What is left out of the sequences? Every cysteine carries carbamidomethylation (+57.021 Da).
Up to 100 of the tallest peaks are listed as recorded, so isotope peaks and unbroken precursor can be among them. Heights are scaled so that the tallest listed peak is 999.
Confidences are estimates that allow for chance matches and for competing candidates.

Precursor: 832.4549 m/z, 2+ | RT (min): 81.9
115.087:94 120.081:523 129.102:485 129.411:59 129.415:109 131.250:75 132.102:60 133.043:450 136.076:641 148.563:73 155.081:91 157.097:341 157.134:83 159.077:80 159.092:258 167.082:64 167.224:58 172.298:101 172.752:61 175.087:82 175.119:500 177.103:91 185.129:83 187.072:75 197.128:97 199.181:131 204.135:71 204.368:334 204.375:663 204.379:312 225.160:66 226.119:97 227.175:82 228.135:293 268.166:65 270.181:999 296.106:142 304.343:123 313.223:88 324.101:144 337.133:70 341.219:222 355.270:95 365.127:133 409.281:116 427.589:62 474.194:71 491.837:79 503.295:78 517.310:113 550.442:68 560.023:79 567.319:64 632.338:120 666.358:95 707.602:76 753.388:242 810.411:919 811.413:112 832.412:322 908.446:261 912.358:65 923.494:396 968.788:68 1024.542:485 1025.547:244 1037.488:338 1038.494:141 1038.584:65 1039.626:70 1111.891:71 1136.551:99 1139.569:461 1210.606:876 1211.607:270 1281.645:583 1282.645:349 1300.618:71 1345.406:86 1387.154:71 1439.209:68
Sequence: GVLLAADTLGSYGSLAR [confident]
PTMs: none; Elemental formula: C73H122N20O24; Share of listed intensity explained: 52%; Bonds covered: 12 of 16; Measured neutral mass: 1662.895 Da; Termini: one end was not made by the enzyme; Stretches of unproven order: G1-V2, G13-A16
Fragment ions: 129.102 (a2), 136.076 (imm. Y), 157.097 (b2), 157.134 (int. LA-CO), 159.077 (int. AD-CO), 175.119 (y1), 185.129 (int. LA), 187.072 (int. AD), 199.181 (int. LL-CO), 227.175 (int. LL), 270.181 (b3), 503.295 (y5), 666.358 (y6), 753.388 (y7), 810.411 (y8), 811.413 (y8 M+1), 923.494 (y9), 1024.542 (y10), 1025.547 (y10 M+1), 1139.569 (y11), 1210.606 (y12), 1211.607 (y12 M+1), 1281.645 (y13), 1282.645 (y13 M+1)

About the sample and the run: The proteins were cleaved with trypsin. Run on Q Exactive.